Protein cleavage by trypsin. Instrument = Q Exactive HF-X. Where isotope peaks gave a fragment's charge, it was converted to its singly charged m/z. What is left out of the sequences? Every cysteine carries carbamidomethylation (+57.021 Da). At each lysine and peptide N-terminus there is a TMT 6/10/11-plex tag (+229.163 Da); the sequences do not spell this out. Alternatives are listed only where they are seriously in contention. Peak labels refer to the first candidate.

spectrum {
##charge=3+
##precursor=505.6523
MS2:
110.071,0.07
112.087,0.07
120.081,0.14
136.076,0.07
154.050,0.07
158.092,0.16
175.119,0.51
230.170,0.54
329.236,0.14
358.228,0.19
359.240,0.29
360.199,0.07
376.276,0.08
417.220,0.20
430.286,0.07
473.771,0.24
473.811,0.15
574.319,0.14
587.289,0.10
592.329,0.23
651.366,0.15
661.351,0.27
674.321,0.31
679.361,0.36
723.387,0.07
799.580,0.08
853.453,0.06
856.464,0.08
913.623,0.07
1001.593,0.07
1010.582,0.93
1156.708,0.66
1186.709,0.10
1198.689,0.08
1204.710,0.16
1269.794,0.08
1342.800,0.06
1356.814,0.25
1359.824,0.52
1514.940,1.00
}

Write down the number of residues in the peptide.
Length: 9 residues.

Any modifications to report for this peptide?
No reportable modification.

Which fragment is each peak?
112.087 is imm. R-NH3; 158.092 is y(1)-NH3+; 175.119 is y(1)+; 230.170 is intact tag; 329.236 is b(1)+; 359.240 is y(3)+; 799.580 is b(3)+; 913.623 is b(4)+; 1156.708 is b(6)+; 1186.709 is y(8)+; 1269.794 is b(7)+; 1514.940 is p+

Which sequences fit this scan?
VLKNQDLAR - 99%

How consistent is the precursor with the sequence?
We calculate m/z 505.6521, so the error is +0.3 ppm.

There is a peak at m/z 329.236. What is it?
The signal at m/z 329.236 is annotated b(1)+: the first residue (V), charge 1+.

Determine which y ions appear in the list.
y1, y3 and y8.